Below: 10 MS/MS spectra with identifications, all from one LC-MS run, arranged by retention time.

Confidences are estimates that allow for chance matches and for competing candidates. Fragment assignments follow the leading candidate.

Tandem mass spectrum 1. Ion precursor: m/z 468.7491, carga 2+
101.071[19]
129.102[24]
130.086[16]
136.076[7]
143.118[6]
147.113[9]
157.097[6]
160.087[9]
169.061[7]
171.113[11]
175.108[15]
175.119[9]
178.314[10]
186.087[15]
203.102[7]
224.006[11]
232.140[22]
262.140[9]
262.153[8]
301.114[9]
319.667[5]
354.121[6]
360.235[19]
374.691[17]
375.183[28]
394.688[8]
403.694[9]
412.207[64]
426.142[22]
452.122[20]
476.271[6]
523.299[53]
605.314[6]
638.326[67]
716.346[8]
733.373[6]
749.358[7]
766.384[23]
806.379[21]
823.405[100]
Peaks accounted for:
  175.119 y1
  232.140 y2
  360.235 y3
  523.299 y4
  262.153 y4(2+)
  638.326 y5
  319.667 y5(2+)
  766.384 y6
  823.405 y7
  412.207 y7(2+)
  171.113 b2
  749.358 y6-NH3
  374.691 y6-H2O(2+)
  375.183 y6-NH3(2+)
  806.379 y7-NH3
  403.694 y7-NH3(2+)
  143.118 a2
  186.087 int(GQ)
  301.114 int(GQD)
  101.071 immonium Q
  136.076 immonium Y
Best match: IGQDYKGR - 99%
Calculated mass: 935.4825 Da

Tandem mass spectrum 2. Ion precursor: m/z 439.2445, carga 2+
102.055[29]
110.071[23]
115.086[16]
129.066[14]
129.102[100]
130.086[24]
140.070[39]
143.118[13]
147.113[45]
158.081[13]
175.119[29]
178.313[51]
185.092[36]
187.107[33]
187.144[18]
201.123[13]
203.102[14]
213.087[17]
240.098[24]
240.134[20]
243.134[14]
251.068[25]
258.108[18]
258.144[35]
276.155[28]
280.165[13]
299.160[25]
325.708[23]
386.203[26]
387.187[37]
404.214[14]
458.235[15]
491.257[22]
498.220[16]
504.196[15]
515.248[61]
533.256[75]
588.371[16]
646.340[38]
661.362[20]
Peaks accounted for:
  147.113 y1
  588.371 y5
  129.102 y1-H2O
  130.086 y1-NH3
  115.086 a2
  102.055 immonium E
Best match: AAM(+15.99)ALEKK - 85%
Calculated mass: 876.4739 Da

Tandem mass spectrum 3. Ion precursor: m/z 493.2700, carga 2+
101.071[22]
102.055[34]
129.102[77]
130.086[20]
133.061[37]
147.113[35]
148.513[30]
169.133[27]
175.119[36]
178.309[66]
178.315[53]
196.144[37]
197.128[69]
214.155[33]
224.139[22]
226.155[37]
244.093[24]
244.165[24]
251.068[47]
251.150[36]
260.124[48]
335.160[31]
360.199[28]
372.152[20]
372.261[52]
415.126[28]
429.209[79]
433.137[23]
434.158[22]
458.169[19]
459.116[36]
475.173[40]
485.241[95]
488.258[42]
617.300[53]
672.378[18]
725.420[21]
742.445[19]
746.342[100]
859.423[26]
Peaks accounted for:
  147.113 y1
  372.261 y3
  742.445 y6
  244.093 b2
  372.152 b3
  485.241 b4
  129.102 y1-H2O
  130.086 y1-NH3
  725.420 y6-NH3
  101.071 immonium Q
  102.055 immonium E
Best match: DQQLEPKK - 98%
Calculated mass: 984.5240 Da

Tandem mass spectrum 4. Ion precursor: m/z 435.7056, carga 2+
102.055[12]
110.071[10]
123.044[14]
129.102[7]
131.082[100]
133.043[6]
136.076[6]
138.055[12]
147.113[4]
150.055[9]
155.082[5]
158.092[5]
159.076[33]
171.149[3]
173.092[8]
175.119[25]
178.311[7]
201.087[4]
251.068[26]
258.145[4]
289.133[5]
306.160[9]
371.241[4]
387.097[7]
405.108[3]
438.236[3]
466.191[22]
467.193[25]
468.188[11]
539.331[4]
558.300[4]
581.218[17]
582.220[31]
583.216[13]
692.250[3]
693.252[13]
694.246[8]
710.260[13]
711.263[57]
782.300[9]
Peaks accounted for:
  147.113 y1
  438.236 y3
  129.102 y1-H2O
  258.145 y2-NH3
  155.082 b2-CH4SO
  136.076 immonium Y
Best match: AM(+15.99)DVYQK - 90%
Calculated mass: 869.3953 Da

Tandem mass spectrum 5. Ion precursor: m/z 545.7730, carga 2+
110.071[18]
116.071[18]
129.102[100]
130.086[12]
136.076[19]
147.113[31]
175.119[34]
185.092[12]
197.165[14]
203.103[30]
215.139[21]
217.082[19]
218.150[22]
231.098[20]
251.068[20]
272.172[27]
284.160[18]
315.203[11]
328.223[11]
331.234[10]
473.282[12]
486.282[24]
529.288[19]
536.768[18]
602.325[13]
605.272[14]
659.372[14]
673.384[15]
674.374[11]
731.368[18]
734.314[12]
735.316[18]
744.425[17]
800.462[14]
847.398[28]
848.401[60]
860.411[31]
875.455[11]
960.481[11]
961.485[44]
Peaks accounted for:
  147.113 y1
  218.150 y2
  659.372 y6
  875.455 y8
  129.102 y1-H2O
  130.086 y1-NH3
  536.768 prec-H2O(2+)
Best match: QSSEAEIQAK - 90%
Calculated mass: 1089.5302 Da

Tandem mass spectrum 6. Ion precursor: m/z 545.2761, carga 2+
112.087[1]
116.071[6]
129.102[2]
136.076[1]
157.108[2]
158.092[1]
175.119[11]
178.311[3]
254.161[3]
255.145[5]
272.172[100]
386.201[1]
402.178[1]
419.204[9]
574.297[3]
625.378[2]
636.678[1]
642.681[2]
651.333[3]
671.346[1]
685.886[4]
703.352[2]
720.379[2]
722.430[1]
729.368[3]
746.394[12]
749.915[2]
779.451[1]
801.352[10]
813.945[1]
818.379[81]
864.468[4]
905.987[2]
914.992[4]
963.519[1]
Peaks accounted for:
  175.119 y1
  272.172 y2
  671.346 y6
  419.204 b3
  703.352 b6
  818.379 b7
  157.108 y1-H2O
  158.092 y1-NH3
  254.161 y2-H2O
  255.145 y2-NH3
  402.178 b3-NH3
  801.352 b7-NH3
  112.087 immonium R-NH3
Best match: RFDGVQDPR - 99%
Calculated mass: 1088.5363 Da

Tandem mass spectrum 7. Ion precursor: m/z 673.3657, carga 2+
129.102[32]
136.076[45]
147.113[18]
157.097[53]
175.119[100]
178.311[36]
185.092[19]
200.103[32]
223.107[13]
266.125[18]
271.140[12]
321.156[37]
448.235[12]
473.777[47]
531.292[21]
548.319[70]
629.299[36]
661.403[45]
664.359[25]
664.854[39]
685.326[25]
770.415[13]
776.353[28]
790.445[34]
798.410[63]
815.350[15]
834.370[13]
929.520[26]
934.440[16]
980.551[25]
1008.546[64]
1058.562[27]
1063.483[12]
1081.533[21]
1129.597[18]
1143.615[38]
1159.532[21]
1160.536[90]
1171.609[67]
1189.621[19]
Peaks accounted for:
  175.119 y1
  548.319 y4
  661.403 y5
  790.445 y6
  473.777 y7(2+)
  200.103 b3
  271.140 b4
  685.326 b7
  798.410 b8
  448.235 b9(2+)
  1008.546 b10
  1171.609 b11
  321.156 y2-NH3
  531.292 y4-NH3
  929.520 y7-NH3
  1058.562 y8-NH3
  1129.597 y9-NH3
  770.415 a8
  980.551 a10
  1143.615 a11
  664.359 prec-H2O(2+)
  664.854 prec-NH3(2+)
  136.076 immonium Y
Best match: AGAAERELPLYR - 99%
Calculated mass: 1344.7150 Da

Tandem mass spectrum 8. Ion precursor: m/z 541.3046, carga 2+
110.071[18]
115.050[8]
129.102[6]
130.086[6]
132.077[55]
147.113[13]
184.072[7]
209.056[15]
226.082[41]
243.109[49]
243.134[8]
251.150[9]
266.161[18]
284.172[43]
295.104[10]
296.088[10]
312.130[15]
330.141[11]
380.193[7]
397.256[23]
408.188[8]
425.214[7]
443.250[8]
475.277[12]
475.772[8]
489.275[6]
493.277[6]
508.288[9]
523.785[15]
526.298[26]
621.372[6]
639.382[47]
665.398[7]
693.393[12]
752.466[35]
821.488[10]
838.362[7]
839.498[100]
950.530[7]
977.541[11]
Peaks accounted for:
  147.113 y1
  839.498 y7
  243.109 b2
  129.102 y1-H2O
  130.086 y1-NH3
  821.488 y7-H2O
  950.530 y8-NH3
  475.277 y8-H2O(2+)
  475.772 y8-NH3(2+)
  226.082 b2-NH3
  110.071 immonium H
Best match: NQEVHTLIK - 85%
Calculated mass: 1080.5928 Da

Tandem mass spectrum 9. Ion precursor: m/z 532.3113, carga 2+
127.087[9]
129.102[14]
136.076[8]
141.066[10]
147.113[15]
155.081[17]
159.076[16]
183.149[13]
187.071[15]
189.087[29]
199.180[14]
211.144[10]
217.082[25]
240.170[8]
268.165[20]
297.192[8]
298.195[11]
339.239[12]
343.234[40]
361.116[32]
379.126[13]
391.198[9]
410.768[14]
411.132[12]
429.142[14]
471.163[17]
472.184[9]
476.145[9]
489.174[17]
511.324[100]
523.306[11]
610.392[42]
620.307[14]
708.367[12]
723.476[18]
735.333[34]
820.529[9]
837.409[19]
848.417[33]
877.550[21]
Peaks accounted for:
  147.113 y1
  343.234 y3
  511.324 y5
  610.392 y6
  723.476 y7
  820.529 y8
  410.768 y8(2+)
  877.550 y9
  187.071 b2
  129.102 y1-H2O
  159.076 a2
  523.306 prec-H2O(2+)
  127.087 int(GP-CO)
  155.081 int(GP)
  183.149 int(PI-CO)
  211.144 int(PI)
  268.165 int(GPI)
Best match: GEGPIVPAPVK - 99%
Calculated mass: 1062.6073 Da

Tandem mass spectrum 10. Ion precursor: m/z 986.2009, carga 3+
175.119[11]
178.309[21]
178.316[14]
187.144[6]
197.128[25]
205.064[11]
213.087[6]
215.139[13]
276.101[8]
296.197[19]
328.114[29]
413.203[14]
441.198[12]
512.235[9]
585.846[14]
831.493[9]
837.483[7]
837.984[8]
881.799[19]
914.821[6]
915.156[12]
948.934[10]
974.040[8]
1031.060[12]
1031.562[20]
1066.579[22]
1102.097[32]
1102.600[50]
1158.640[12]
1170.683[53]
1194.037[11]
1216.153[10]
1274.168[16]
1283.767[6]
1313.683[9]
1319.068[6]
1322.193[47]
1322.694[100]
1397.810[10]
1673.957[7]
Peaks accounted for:
  175.119 y1
  831.493 y7
  1170.683 y10
  585.846 y10(2+)
  1283.767 y11
  1397.810 y12
  1673.957 y14
  837.483 y14(2+)
  974.040 y16(2+)
  1031.060 y17(2+)
  1066.579 y18(2+)
  1102.097 y19(2+)
  1158.640 y20(2+)
  1216.153 y21(2+)
  1322.193 y23(2+)
  881.799 y23(3+)
  914.821 y24(3+)
  215.139 b2
  1313.683 y23-NH3(2+)
  197.128 b2-H2O
  296.197 b3-H2O
  187.144 a2
  213.087 int(PD)
  328.114 int(PDD)
  413.203 int(TVPD)
  441.198 int(PDDI)
  512.235 int(PDDIA)
  837.984 y14(2+) 13C
  915.156 y24(3+) 13C
  1031.562 y17(2+) 13C
  1102.600 y19(2+) 13C
  1322.694 y23(2+) 13C
Best match: LTVPDDIAANC(+57.02)IYLNIPNKGHVLLHR - 99%
Calculated mass: 2955.5753 Da

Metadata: organism=Homo sapiens. Sarkosyl-insoluble Tau from frontal cortex grey matter; urea denaturation, TCEP/chloroacetamide, trypsin/Lys-C digestion, Sep-Pak cleanup; 90 min nanoLC on 25 cm EasySpray C18, Orbitrap Fusion Lumos DDA with CID or EThcD/HCD decision tree. Experimental condition: material: frontal cortex; clinical group: Alzheimer disease; extract: sarkosyl-insoluble Tau fraction. Protease for the digest: trypsin. The spectra come from Orbitrap Fusion Lumos, and fragmentation was by HCD.